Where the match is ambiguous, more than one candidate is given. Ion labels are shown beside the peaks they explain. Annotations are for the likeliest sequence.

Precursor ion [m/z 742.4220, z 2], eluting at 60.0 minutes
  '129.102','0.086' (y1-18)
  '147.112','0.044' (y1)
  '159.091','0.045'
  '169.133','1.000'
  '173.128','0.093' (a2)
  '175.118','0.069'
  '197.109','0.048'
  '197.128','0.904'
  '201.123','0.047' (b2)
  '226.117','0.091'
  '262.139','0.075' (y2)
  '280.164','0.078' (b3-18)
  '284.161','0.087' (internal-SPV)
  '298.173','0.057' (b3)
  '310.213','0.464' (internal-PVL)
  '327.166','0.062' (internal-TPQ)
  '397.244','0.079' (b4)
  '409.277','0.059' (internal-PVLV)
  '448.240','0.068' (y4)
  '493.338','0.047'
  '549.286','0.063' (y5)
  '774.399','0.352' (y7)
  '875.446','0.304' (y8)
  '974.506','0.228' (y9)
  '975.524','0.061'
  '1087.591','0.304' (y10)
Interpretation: LSPVLVTPQTSVDK - 99%
Mods: none
Formula: C66H114N16O22
Theoretical neutral mass: 1482.8294 Da
Mass error: +0.1 ppm
Explained intensity: 53%
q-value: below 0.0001
Precursor neutral mass: 1482.829 Da
Residues the ladder does not order: L1-S2, P8-Q9, S11-V12

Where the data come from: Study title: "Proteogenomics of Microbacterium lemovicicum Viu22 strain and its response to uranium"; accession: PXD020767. The sample is from Microbacterium sp. LEw-1055. Digestion of the proteins employed trypsin. Measured on Q Exactive HF.